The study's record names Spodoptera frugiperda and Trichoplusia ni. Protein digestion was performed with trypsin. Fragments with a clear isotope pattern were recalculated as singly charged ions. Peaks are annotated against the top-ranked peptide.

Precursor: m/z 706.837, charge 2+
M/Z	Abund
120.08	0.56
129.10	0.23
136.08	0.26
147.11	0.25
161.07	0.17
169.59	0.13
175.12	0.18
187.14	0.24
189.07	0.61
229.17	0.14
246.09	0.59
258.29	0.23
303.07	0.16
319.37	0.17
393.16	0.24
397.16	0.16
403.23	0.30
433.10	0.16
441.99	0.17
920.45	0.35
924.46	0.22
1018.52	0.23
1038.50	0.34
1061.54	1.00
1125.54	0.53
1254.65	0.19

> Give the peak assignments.
y9-CH4SO+ 1061.54
b2+ 189.07
Imm-F 120.08
y9+ 1125.54
y8+ 1038.50
y3+ 403.23
y7+ 924.46
y1+ 175.12
a2+ 161.07

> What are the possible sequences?
GMVSNFM(+15.99)NIVER, probability 99%

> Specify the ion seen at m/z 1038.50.
The ion at m/z 1038.50 is y8+, corresponding to the last 8 residues (NFMNIVER), charge 1+.

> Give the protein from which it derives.
Trehalase (LOC113495826, A0A7E5VQM6, Trichoplusia ni), residues 194 to 205.

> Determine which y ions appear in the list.
y1, y3, y7, y8 and y9.